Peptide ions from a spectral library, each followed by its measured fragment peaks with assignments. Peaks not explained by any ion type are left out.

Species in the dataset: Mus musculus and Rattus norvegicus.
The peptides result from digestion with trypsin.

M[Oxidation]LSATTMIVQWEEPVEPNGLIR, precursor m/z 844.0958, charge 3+
101.071 -> 3 [imm(Q)]
102.055 -> 3 [imm(E)]
159.092 -> 47 [imm(W)]
175.119 -> 11 [y1]
197.128 -> 16 [b2-64]
228.134 -> 11 [internal-VQ]
231.097 -> 3 [internal-EE-28]
233.132 -> 14 [a2]
241.082 -> 4 [internal-EE-18]
259.092 -> 5 [internal-EE]
261.127 -> 11 [b2]
287.150 -> 3 [internal-QW-28]
288.202 -> 5 [y2]
298.117 -> 6 [internal-WE-18]
315.145 -> 5 [internal-QW]
316.129 -> 13 [internal-WE]
326.171 -> 11 [internal-EPV]
335.205 -> 4 [y6^2+]
348.158 -> 3 [b3]
401.185 -> 3 [b4-18]
427.160 -> 4 [internal-WEE-18]
444.186 -> 5 [internal-QWE]
445.171 -> 8 [internal-WEE]
458.307 -> 7 [y4]
497.788 -> 16 [y9^2+]
520.240 -> 4 [b5]
603.287 -> 5 [b6-18]
621.297 -> 4 [b6]
669.403 -> 69 [y6]
734.321 -> 14 [b7-18]
752.332 -> 12 [b7]
780.440 -> 3 [y7-18]
798.445 -> 23 [y7]
801.422 -> 4 [b8-64]
847.405 -> 10 [b8-18]
865.415 -> 12 [b8]
897.516 -> 9 [y8]
946.469 -> 5 [b9-18]
964.483 -> 5 [b9]
977.547 -> 4 [y9-17]
994.567 -> 100 [y9]
1092.541 -> 4 [b10]
1105.606 -> 5 [y10-18]
1123.611 -> 24 [y10]
1234.640 -> 3 [y11-18]
1252.652 -> 15 [y11]
1438.728 -> 7 [y12]
Reliability: 0.99

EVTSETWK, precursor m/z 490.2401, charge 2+
102.055 -> 13 [a1]
129.102 -> 29 [y1-18]
130.086 -> 22 [y1-17]
147.113 -> 37 [y1]
159.092 -> 19 [imm(W)]
161.092 -> 11 [internal-TS-28]
171.077 -> 11 [internal-TS-18]
189.087 -> 13 [internal-TS]
199.071 -> 6 [internal-SE-18]
201.123 -> 100 [a2]
211.108 -> 16 [b2-18]
217.082 -> 6 [internal-SE]
229.118 -> 14 [b2]
260.139 -> 8 [internal-TW-28]
288.134 -> 11 [internal-TW]
300.120 -> 8 [internal-TSE-18]
312.155 -> 18 [b3-18]
315.180 -> 5 [y2-18]
316.164 -> 7 [y2-17]
318.131 -> 12 [internal-TSE]
333.192 -> 47 [y2]
367.178 -> 5 [y6-18^2+]
419.180 -> 10 [internal-TSET]
434.239 -> 41 [y3]
545.275 -> 15 [y4-18]
563.281 -> 37 [y4]
632.305 -> 12 [y5-18]
650.313 -> 76 [y5]
733.349 -> 9 [y6-18]
751.360 -> 87 [y6]
Reliability: 0.99